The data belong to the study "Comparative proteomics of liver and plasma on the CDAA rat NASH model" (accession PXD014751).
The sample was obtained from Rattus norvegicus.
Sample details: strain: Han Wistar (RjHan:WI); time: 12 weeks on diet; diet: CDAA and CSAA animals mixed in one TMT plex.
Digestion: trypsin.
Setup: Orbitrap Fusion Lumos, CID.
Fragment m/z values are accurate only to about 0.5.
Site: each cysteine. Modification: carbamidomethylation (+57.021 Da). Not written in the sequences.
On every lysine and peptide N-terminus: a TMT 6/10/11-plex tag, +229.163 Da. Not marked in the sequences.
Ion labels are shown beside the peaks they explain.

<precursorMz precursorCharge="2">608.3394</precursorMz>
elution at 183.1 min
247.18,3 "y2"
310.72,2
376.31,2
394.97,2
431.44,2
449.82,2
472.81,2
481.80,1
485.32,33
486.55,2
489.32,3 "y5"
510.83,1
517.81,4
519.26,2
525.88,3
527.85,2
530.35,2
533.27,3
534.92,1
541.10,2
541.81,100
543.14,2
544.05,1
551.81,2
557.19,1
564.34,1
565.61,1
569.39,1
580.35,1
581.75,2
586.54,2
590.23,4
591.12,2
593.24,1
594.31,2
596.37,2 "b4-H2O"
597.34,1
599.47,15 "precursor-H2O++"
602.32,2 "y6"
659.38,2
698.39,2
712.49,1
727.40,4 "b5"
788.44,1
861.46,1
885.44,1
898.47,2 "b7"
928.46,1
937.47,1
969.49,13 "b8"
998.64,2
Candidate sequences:
* VVDALGNAID [0.85]
* none of these [0.15]
Modifications: only the fixed ones | Theoretical neutral mass: 1214.6710 Da | Matched intensity: 18% | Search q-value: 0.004 | Termini: one end was not made by the enzyme